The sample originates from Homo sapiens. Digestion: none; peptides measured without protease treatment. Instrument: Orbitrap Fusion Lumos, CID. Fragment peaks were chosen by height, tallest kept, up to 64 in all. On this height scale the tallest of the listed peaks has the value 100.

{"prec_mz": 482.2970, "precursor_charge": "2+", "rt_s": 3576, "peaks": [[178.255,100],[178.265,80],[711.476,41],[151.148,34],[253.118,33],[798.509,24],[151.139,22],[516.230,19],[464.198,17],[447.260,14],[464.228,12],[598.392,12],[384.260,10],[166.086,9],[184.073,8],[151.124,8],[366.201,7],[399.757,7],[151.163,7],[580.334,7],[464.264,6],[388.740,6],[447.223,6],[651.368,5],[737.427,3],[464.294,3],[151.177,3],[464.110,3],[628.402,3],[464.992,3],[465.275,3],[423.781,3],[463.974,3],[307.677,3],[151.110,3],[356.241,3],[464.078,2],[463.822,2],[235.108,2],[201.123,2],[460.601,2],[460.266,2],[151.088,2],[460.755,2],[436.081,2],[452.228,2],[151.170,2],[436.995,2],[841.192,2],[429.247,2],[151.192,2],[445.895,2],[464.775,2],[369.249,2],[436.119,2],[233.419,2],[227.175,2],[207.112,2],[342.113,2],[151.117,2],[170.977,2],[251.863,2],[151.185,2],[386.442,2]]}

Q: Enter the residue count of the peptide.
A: Length: 9 residues.

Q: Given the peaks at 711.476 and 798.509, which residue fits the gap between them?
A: The gap comes to 87.033. The residue that fits is serine (S), residue mass 87.032.

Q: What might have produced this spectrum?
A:
  KIAATIISF	99%

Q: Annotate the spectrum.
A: 166.09 = y1; 235.11 = y2-H2O; 253.12 = y2; 356.24 = b7^2; 366.20 = y3; 384.26 = b4; 399.76 = b8^2; 580.33 = y5; 598.39 = b6; 651.37 = y6; 711.48 = b7; 798.51 = b8

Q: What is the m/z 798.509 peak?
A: Ion: b8. m/z: 798.509. Corresponds to the first 8 residues (KIAATIIS), charge 1+.

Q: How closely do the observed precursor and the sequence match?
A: Against the calculated m/z of 482.2973, the error is -0.6 ppm.

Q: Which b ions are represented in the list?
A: b4, b6, b7 and b8.

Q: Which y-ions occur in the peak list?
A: y1, y2, y3, y5 and y6.